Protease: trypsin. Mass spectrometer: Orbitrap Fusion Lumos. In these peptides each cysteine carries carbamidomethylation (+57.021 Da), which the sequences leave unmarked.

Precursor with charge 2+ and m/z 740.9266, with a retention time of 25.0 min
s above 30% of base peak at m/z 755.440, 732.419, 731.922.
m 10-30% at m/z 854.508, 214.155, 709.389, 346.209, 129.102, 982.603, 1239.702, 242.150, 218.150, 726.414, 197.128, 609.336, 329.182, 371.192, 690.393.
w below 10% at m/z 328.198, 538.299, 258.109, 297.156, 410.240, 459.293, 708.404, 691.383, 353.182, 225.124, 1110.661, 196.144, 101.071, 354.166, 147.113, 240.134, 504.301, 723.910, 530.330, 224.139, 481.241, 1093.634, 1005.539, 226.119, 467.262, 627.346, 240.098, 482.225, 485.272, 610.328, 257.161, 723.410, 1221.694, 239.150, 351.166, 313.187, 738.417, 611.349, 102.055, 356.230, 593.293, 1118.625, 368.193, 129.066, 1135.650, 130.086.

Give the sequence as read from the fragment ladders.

Charge 2+ and m/z 740.9266 put the neutral mass of the precursor at 1479.839 Da.

y series from the C-terminal end, starting value H2O + H+ (19.018):
y1 147.113: +128.095 = K
y2 218.150: +71.037 = A
y3 346.209: +128.059 = Q
y4 459.293: +113.084 = L/I
y5 530.330: +71.037 = A
y7 755.440: +225.110 = maybe P + Q; order not shown
y8 854.508: +99.068 = V
y9 982.603: +128.095 = K
y10 1110.661: +128.058 = Q
y11 1239.702: +129.041 = E
Step from the final y ion to the whole peptide (MH+): 241.14 = maybe L/I + Q; order not shown

b ladder as read from the N-terminus, with a proton (1.007) as the base:
b2 242.150: +241.143 = maybe L/I + Q; order not shown
b3 371.192: +129.042 = E
b5 627.346: +256.154 = maybe K + Q; order not shown
b6 726.414: +99.068 = V
b ion 1135.650: +409.236 = a gap, not read here
From the final b ion to the full peptide (MH+, water subtracted): 327.19 = a gap, not read here

The steps fix [241.143]EQKV[225.110]ALQAK, where a mass stands for residues that they leave open. Read L as L or I.

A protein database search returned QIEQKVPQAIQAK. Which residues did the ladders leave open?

241.143: QI, 241.143 by calculation
225.110: PQ, 225.111 by calculation
Whole peptide: calculated 1479.841 Da, measured 1479.839.

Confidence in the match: 99%
Peak labels: a1 (101.07), immonium E (102.06), y1-H2O (129.10), y1-NH3 (130.09), y1 (147.11), internal VP (197.13), a2 (214.16), y2 (218.15), b2-H2O (224.14), b2-NH3 (225.12), internal PQ (226.12), internal EQ-H2O (240.10), b2 (242.15), internal QK (257.16), internal EQ (258.11), internal PQA (297.16), internal QAI (313.19), y3-H2O (328.20), y3-NH3 (329.18), y3 (346.21), b3-H2O (353.18), b3-NH3 (354.17), internal QKV (356.23), b3 (371.19), internal PQAI (410.24), y4 (459.29), b8-H2O++ (467.26), b4-H2O (481.24), b4-NH3 (482.23), internal EQKV (485.27), y5 (530.33), internal PQAIQ (538.30), b5-H2O (609.34), y11-H2O++ (611.35), b5 (627.35), b6-H2O (708.40), b6-NH3 (709.39), b6 (726.41), parent-H2O++ (731.92), parent-NH3++ (732.42), y7-NH3 (738.42), y7 (755.44), y8 (854.51), y9 (982.60), b9-NH3 (1005.54), y10-NH3 (1093.63), y10 (1110.66), b10-NH3 (1118.63), b10 (1135.65), y11-H2O (1221.69), y11 (1239.70)